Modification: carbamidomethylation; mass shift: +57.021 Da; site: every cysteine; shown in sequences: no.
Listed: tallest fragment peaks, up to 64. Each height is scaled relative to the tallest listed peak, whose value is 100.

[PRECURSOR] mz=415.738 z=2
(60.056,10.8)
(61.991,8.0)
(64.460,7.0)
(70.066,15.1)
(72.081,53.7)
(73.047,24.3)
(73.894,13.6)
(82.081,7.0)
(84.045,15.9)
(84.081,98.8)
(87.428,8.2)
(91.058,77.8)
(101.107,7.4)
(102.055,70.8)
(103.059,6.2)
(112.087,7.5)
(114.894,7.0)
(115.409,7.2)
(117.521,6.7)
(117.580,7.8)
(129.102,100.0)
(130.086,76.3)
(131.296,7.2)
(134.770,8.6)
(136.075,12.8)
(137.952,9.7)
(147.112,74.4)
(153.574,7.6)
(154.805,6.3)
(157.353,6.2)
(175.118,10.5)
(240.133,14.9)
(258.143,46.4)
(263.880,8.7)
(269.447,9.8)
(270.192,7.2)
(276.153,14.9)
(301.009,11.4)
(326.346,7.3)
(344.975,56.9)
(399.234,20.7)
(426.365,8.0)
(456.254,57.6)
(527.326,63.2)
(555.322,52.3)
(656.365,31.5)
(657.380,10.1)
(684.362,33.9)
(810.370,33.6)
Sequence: RIEGVEK, 99%
PTMs: none; Intensity explained: 66%; Backbone bonds with an ion: 5 of 6; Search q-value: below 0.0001; Protein's organism: Nitrospira moscoviensis; Precursor neutral mass: 829.461 Da
Peak annotations: 72.081 (imm. V) | 84.045 (imm. E-18) | 84.081 (imm. K-17) | 101.107 (imm. K) | 102.055 (imm. E) | 103.059 (imm. E isotope) | 112.087 (imm. R-17) | 129.102 (y1-18) | 130.086 (y1-17) | 147.112 (y1) | 258.143 (y2-18) | 270.192 (b2) | 276.153 (y2) | 399.234 (b3) | 456.254 (b4) | 527.326 (a5) | 555.322 (b5) | 656.365 (y6-18) | 684.362 (b6)

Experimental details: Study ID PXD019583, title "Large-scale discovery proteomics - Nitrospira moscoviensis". In terms of species, the sample is from Nitrospira moscoviensis. Sample conditions: run type: fraction series; strain: M-1; genome: NZ_CP011801.1; material: cells; medium: NOB mineral salts medium with nitrite; setting: membrane bioreactor, steady state; extract: soluble protein fraction, high pH reversed-phase fractionated; fraction: high pH fraction 8. Enzymatic digestion was performed using trypsin. Instrument | Q Exactive.